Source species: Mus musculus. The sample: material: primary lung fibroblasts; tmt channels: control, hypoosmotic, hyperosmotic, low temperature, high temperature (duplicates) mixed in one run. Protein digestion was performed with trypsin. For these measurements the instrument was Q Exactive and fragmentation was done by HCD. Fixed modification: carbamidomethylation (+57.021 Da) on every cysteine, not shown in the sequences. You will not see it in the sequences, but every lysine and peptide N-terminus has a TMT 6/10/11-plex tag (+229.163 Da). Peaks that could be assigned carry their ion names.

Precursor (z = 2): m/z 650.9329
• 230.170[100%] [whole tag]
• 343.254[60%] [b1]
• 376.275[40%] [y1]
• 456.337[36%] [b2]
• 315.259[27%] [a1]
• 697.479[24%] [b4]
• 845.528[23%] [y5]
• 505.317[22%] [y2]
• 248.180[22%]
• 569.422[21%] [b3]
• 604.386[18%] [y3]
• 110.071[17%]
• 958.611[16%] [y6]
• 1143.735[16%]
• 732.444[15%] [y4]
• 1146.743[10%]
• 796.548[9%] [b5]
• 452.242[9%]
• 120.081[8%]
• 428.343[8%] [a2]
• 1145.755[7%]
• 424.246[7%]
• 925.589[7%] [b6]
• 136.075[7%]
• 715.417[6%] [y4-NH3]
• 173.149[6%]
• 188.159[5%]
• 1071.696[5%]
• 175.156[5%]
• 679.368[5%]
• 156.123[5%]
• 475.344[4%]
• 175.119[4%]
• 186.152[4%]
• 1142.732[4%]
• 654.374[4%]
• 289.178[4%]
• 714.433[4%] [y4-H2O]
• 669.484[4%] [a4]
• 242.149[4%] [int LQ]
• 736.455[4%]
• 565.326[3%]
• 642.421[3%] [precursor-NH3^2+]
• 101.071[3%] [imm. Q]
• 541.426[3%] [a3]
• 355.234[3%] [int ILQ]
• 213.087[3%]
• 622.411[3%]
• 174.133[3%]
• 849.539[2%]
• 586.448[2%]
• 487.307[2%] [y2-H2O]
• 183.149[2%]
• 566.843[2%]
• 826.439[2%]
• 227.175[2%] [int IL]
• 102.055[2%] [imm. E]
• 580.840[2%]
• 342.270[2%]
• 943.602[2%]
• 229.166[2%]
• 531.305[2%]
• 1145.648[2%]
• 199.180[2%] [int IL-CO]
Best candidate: LILQVEK
Reliability: secure
Other possibilities: -
Formula: C55[13C]8H111N11[15N]2O15
Theoretical neutral mass: 1299.8532 Da
Error: -1.5 ppm
Bond coverage: 6 of 6
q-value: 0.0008
Residues the ladder does not order: none